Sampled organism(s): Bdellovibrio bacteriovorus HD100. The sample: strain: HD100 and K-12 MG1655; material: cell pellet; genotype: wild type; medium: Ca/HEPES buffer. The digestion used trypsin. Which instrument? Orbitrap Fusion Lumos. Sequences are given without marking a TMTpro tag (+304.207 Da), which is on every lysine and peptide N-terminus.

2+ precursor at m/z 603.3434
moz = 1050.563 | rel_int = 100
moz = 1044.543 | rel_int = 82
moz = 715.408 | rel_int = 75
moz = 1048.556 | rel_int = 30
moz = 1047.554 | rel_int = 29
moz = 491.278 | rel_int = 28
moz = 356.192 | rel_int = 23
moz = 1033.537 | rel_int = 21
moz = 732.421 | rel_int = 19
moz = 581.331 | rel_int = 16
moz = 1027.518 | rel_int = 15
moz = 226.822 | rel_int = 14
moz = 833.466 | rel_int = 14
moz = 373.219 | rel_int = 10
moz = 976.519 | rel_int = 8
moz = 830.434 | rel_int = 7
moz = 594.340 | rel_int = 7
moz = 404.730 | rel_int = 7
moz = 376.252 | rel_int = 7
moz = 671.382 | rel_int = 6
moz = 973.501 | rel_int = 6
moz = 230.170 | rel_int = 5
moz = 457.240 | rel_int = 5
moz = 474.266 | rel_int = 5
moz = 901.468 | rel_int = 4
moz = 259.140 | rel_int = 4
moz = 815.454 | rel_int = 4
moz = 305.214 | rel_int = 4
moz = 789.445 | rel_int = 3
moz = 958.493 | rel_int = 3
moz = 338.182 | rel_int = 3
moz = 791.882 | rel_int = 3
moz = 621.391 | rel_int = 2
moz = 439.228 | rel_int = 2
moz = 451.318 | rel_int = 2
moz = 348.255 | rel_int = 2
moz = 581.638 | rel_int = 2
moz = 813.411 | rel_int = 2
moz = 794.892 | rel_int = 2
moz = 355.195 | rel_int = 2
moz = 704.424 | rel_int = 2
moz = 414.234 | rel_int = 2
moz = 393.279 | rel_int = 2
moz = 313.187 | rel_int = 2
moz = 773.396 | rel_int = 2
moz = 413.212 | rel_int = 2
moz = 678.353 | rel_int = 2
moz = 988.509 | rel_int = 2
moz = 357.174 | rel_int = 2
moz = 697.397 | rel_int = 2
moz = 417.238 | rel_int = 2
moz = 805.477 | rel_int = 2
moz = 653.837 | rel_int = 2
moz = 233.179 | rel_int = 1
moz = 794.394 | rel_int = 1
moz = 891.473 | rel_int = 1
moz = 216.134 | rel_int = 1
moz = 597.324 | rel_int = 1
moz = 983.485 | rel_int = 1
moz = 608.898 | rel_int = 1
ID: ADLQTPTR (very likely, 95%)
PTMs: only the fixed ones | Calculated monoisotopic mass: 1204.6736 Da | Precursor error: -1.2 ppm | Bond coverage: 4 of 7 | Taxon: Bdellovibrio bacteriovorus | Measured neutral mass: 1204.672 Da | Residues the ladder does not order: L3-Q4, P6-R8
Annotation: y6 715.408; b2 491.278; y3-NH3 356.192; b4 732.421; b5 833.466; y3 373.219; y7 830.434; parent-H2O^2 594.340; b1 376.252; y4-NH3 457.240; y4 474.266; y2-NH3 259.140; b5-H2O 815.454; tag ion 305.214; a1 348.255; y7-NH3 813.411; a4 704.424; int. DLQ 357.174; y6-H2O 697.397; a5 805.477